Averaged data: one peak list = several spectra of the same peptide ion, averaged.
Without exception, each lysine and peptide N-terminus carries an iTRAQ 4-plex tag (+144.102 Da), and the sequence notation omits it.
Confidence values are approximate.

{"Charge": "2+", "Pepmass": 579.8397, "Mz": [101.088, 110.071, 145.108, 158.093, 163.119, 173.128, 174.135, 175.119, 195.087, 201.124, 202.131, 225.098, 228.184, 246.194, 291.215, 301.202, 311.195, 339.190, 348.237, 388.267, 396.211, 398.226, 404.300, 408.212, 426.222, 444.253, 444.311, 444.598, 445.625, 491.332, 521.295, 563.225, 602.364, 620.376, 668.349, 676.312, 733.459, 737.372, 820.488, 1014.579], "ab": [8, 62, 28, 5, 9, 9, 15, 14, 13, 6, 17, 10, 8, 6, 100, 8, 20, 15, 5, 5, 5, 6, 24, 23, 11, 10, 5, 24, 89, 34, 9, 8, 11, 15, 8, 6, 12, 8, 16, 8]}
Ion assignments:
291.215 → y1+
404.300 → y2+
491.332 → y3+
620.376 → y4+
733.459 → y5+
820.488 → y6+
202.131 → b1+
339.190 → b2+
426.222 → b3+
668.349 → b5+
602.364 → y4-H2O+
408.212 → b3-H2O+
521.295 → b4-H2O+
737.372 → b6-H2O+
174.135 → a1+
311.195 → a2+
398.226 → a3+
173.128 → int(SL-CO)
201.124 → int(SL)
225.098 → int(HS)
110.071 → immonium H
145.108 → intact tag
First choice: GHSLESIK, 99%
Elemental formula: C45[13C]6H87N13[15N]2O15; Source protein: Phosphoribulokinase, chloroplastic (At1g32060, P25697); Position in protein: 210-217; Order not shown by the fragments: none

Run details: Sampled organism(s): Arabidopsis thaliana. For these spectra the fragmentation method was HCD.